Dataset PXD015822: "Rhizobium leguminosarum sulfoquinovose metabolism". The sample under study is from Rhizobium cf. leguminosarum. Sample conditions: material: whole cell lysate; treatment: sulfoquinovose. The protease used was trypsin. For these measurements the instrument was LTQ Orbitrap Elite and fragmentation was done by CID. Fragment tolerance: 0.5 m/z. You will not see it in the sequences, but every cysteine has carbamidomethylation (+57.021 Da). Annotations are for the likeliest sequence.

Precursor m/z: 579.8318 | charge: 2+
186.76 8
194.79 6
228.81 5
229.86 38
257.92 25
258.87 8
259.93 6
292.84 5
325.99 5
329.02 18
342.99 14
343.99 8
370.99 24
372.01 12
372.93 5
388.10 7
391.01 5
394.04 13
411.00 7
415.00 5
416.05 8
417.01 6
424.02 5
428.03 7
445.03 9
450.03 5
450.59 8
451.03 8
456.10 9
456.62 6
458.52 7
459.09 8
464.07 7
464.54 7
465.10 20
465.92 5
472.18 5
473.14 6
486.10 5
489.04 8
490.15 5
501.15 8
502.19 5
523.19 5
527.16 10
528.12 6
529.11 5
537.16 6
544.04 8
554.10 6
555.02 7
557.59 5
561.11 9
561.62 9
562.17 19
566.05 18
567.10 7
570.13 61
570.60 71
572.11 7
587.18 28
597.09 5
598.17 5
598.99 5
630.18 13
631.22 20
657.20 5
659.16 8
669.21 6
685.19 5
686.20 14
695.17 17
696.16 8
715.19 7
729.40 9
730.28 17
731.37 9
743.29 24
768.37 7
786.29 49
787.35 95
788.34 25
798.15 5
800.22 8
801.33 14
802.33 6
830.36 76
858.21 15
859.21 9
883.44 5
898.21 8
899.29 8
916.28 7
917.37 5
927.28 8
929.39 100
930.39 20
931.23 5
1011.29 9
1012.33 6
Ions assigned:
  391.01 y3 +MIK
  490.15 y4 +V
  587.18 y5 +P
  686.20 y6 +V
  743.29 y7 +G
  830.36 y8 +S
  929.39 y9 +V
  465.10 y9^2+
  229.86 b2 +TQ
  329.02 b3 +V
  416.05 b4 +S
  572.11 b6 +GV
  768.37 b8 +PV
  899.29 b9 +M
  472.18 y4-H2O
  456.10 b5-NH3
  554.10 b6-H2O
  388.10 a4
  570.60 precursor-H2O^2+
  930.39 y9 iso1
Possible sequences:
* TQVSGVPVMIK 0.99
Mods: none
Theoretical neutral mass: 1157.6478 Da
Precursor mass error: +1.0 ppm
Share of listed intensity explained: 35%
Measured neutral mass: 1157.649 Da
Order not shown by the fragments: T1-Q2, I10-K11